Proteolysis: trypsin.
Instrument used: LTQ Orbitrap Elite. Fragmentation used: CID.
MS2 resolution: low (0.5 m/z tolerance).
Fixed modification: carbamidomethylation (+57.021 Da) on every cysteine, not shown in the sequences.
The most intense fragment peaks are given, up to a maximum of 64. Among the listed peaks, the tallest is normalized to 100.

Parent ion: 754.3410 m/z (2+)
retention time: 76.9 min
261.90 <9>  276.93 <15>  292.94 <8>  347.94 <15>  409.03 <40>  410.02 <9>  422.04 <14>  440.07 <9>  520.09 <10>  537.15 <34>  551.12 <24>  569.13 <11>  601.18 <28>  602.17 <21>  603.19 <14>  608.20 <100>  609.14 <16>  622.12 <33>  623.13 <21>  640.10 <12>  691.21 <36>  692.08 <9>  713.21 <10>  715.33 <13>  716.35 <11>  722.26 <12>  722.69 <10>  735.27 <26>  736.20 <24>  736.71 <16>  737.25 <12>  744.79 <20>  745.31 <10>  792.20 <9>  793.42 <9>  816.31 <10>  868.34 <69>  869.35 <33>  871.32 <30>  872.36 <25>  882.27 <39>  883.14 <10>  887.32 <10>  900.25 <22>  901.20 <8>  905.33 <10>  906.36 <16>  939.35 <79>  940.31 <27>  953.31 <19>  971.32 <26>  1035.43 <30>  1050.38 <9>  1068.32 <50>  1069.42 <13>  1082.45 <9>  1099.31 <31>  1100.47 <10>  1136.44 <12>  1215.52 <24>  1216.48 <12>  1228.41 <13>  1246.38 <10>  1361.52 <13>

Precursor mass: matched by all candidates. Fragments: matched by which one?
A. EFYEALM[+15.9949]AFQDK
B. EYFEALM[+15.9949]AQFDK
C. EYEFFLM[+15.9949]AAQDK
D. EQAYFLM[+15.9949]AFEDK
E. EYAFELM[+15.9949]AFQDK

B = EYFEALM[+15.9949]AQFDK.

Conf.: 99%
Ion assignments: y2 at 261.90, y3 at 409.03, y4 at 537.15, y5 at 608.20, y7 at 868.34, y8 at 939.35, y9 at 1068.32, y10 at 1215.52, b2 at 292.94, b3 at 440.07, b4 at 569.13, b5 at 640.10, b7 at 900.25, b8 at 971.32, b9 at 1099.31, b10 at 1246.38, y4-17 at 520.09, y9-18 at 1050.38, b3-18 at 422.04, b4-18 at 551.12, b5-18 at 622.12, b6-18 at 735.27, b7-18 at 882.27, b8-18 at 953.31, b10-18 at 1228.41, b11 or y11-17 at 1361.52, prec-18(2+) at 745.31, y3+i at 410.02, y5+i at 609.14, y7+i at 869.35, b7-18+i at 883.14, b7+i at 901.20, y8+i at 940.31, y9+i at 1069.42, b9+i at 1100.47, y10+i at 1216.48